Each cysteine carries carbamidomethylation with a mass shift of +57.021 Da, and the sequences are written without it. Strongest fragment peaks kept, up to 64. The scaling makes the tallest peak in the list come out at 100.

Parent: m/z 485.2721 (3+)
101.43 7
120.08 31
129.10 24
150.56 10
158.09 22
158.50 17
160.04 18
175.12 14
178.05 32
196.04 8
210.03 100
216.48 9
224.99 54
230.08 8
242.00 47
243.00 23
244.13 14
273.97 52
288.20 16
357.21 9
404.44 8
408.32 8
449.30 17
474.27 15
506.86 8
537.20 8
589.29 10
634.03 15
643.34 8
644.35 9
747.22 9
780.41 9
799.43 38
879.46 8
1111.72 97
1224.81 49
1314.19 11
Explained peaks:
| m/z | ion |
|---|---|
| 175.12 | y1 |
| 288.20 | y2 |
| 474.27 | y4 |
| 589.29 | y5 |
| 799.43 | y7 |
| 158.09 | a2 |
Possible identities:
1) NALDKIPLDADLR (fairly high)
Mods: none
Elemental formula: C63H108N18O21
Cleavages seen: 5 of 12
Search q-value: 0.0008
From protein: Dual-action ribosomal maturation protein DarP (darP, P0A8X1)
Residues: 52-64
Organism: Escherichia coli
Neutral mass: 1452.794 Da

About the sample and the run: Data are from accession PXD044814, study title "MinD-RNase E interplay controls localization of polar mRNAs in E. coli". Species of origin: Escherichia coli. The digest was prepared with trypsin. Analysis was carried out on Q Exactive Plus. Note that fragments of known charge are reported as if singly charged.